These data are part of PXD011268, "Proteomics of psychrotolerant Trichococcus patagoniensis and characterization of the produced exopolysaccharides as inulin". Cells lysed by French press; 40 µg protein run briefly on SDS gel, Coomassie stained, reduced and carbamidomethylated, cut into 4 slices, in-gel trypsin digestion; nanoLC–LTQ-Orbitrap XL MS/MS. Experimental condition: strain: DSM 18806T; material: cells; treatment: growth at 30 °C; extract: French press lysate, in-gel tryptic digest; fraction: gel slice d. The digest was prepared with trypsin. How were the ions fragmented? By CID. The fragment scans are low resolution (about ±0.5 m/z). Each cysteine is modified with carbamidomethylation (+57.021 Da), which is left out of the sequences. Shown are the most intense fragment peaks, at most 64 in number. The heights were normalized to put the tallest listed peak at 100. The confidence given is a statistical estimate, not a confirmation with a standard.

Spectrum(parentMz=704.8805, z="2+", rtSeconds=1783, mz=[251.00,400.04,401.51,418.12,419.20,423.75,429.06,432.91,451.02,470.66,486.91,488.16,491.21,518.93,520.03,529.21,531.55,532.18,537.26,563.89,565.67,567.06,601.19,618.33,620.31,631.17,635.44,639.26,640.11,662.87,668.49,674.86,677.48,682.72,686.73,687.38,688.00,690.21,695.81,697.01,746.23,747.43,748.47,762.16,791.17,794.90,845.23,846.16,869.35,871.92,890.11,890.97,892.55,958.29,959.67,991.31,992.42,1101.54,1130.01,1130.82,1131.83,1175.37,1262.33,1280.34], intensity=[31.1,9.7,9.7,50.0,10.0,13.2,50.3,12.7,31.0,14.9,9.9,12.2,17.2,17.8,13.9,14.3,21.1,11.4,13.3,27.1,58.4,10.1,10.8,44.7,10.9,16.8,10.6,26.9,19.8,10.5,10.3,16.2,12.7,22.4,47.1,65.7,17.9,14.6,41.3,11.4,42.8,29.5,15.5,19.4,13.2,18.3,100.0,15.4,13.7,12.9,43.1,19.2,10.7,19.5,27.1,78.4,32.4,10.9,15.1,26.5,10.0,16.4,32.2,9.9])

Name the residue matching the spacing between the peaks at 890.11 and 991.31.
Taking the difference yields 101.20, in agreement with threonine (T), residue mass 101.05.

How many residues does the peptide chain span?
13 residues long.

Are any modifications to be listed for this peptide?
No, nothing to report.

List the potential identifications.
MFGDIVKVTPSSK, 0.99

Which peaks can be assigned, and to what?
[(251.00, "a2"), (400.04, "y4-H2O"), (418.12, "y4"), (419.20, "y4 iso1"), (432.91, "b4-H2O"), (451.02, "b4"), (518.93, "y5"), (537.26, "y10++"), (563.89, "b5"), (565.67, "y11++"), (601.19, "y6-NH3"), (618.33, "y6"), (639.26, "y12++"), (695.81, "precursor-H2O++"), (746.23, "y7"), (791.17, "b7"), (845.23, "y8"), (846.16, "y8 iso1"), (890.11, "b8"), (890.97, "b8 iso1"), (958.29, "y9"), (991.31, "b9"), (992.42, "b9 iso1"), (1175.37, "b11"), (1262.33, "b12")]

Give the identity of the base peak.
Ion: y8. m/z: 845.23. Corresponds to the last 8 residues (VKVTPSSK), charge 1+.